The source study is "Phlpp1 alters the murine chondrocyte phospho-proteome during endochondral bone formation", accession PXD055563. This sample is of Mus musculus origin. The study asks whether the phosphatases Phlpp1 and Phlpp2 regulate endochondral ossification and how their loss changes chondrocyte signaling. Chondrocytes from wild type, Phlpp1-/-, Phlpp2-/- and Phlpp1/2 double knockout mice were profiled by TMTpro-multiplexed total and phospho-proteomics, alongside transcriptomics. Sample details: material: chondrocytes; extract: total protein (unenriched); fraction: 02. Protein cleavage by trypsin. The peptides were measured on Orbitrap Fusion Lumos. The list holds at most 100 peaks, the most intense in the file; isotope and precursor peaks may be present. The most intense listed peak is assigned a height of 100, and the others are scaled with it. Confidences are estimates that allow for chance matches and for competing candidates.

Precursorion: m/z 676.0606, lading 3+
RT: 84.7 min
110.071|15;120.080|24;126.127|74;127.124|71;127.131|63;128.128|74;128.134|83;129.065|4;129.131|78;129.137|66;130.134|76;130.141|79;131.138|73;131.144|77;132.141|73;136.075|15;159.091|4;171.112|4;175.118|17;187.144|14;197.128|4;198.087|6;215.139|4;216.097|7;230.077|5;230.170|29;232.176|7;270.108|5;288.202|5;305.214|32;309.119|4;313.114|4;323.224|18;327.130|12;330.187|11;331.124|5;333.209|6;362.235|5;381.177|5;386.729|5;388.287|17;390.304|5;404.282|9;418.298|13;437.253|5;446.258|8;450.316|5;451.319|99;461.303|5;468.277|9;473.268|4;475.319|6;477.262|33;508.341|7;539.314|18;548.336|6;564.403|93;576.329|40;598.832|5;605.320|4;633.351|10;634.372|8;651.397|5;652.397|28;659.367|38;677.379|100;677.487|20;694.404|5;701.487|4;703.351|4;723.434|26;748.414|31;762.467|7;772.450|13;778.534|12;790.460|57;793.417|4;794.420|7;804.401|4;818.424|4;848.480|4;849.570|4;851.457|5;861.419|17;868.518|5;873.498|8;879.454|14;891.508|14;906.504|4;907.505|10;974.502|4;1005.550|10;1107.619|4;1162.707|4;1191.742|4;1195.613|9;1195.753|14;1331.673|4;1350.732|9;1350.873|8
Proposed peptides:
- [TMTpro]-GDVTITNDGATILK[TMTpro] | confident, 99%
Modifications: a TMTpro tag on the N-terminus and a TMTpro tag on K14 | Calculated monoisotopic mass: 2025.1603 Da | Error: -0.2 ppm | Matched intensity: 66% | Cleavages seen: 10 of 13 | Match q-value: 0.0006 | Precursor neutral mass: 2025.160 Da
Peak identities:
126.127,reporter ion
127.124,reporter ion
127.131,reporter ion
128.128,reporter ion
128.134,reporter ion
129.131,reporter ion
129.137,reporter ion
130.134,reporter ion
130.141,reporter ion
131.138,reporter ion
131.144,reporter ion
132.141,reporter ion
305.214,cleaved tag
313.114,TND-H2O internal
331.124,TND internal
362.235,b1
451.319,y1
477.262,b2
548.336,a3
564.403,y2
576.329,b3
659.367,b4-H2O
762.467,a5
772.450,b5-H2O
778.534,y4
790.460,b5
849.570,y5
873.498,b6-H2O
891.508,b6
1005.550,b7
1331.673,b11-H2O
Probably co-isolated: [TMTpro]-YAIAVNDLGTEYVHR (3+, m/z 675.70): y1 175.118, b2 539.314, b3 652.397, y5 703.351, b4 723.434, y6 804.401, y7 861.419, y8 974.502